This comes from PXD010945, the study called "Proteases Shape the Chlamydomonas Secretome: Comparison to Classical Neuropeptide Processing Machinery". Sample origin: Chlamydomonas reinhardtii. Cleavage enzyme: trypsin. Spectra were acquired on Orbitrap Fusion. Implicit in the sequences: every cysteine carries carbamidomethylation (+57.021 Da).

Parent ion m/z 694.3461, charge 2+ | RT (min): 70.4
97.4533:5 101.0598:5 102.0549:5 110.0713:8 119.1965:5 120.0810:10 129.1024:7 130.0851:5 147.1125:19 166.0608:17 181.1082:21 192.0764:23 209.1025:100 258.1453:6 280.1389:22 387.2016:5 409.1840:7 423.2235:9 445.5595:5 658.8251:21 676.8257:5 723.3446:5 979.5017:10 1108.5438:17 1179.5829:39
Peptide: AHAESINLEFEK
Certainty: 0.99
Modified residues: none | Precursor error: -0.2 ppm | Share of listed intensity explained: 82% | Cleavages seen: 7 of 11 | Observed mass: 1386.678 Da | Stretches of unproven order: S5-N7, L8-E9, F10-E11
Identified fragments:
  209.1025 b2
  1179.5829 y10
  280.1389 b3
  181.1082 a2
  658.8251 y11++
  147.1125 y1
  1108.5438 y9
  120.0810 imm F
  979.5017 y8
  423.2235 y3
  110.0713 imm H
  129.1024 y1-H2O
  409.1840 b4
  258.1453 y2-H2O
  723.3446 b7
  102.0549 imm E
  130.0851 y1-NH3